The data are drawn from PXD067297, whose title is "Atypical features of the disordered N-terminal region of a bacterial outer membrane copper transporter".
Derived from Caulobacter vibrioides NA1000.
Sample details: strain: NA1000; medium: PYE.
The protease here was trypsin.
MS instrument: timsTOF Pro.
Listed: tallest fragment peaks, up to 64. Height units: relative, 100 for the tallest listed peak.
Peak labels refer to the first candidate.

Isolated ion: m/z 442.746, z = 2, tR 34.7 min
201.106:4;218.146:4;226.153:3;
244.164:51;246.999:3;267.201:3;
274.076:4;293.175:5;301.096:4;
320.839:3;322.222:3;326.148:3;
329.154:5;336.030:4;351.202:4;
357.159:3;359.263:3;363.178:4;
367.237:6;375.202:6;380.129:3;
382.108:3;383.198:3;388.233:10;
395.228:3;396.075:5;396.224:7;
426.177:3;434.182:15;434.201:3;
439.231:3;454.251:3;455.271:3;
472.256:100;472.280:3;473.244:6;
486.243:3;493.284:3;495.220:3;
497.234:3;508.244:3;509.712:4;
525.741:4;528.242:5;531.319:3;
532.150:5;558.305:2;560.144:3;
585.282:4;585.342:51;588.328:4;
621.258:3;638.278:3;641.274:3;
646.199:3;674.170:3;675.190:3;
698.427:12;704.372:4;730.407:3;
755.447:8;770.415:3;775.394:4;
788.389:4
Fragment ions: y2 +PK at 244.164 | y3 +M at 375.202 | y4 +P at 472.256 | y5 +L at 585.342 | y5++ at 293.175 | y6 +L at 698.427 | y7 +G at 755.447 | y2-H2O at 226.153 | b4-H2O at 395.228 | internal LLPM at 455.271
Possible identities:
  EGLLPMPK	0.99
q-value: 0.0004
Observed mass: 883.477 Da
Stretches of unproven order: P7-K8